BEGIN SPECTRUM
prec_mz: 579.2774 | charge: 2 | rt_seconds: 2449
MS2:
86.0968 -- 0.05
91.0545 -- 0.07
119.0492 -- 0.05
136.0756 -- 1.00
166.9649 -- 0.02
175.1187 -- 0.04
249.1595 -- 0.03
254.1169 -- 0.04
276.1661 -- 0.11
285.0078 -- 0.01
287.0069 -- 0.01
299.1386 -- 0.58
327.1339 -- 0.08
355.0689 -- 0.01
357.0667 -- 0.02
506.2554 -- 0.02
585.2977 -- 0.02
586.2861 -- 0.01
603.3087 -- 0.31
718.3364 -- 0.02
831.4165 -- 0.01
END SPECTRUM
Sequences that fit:
- YYLDPTETR, probability 99%
Modified residues: none
Chemical formula: C52H76N12O18
Calculated mass: 1156.5401 Da
Error: +0.2 ppm
Explained intensity: 90%
Bond coverage: 6 of 8
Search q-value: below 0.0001
Precursor neutral mass: 1156.540 Da
Peaks accounted for: immonium Y = 136.0756, a(2) = 299.1386, y(5) = 603.3087, y(2) = 276.1661, b(2) = 327.1339, immonium L/I = 86.0968, y(1) = 175.1187, y(4) = 506.2554, y(5)-H2O = 585.2977, y(6) = 718.3364, y(7) = 831.4165, y(5)-NH3 = 586.2861

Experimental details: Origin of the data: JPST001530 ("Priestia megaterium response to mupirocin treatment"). The sample was sourced from Priestia megaterium NBRC 15308 = ATCC 14581. Proteins were proteolysed with trypsin. Analysis was carried out on Q Exactive.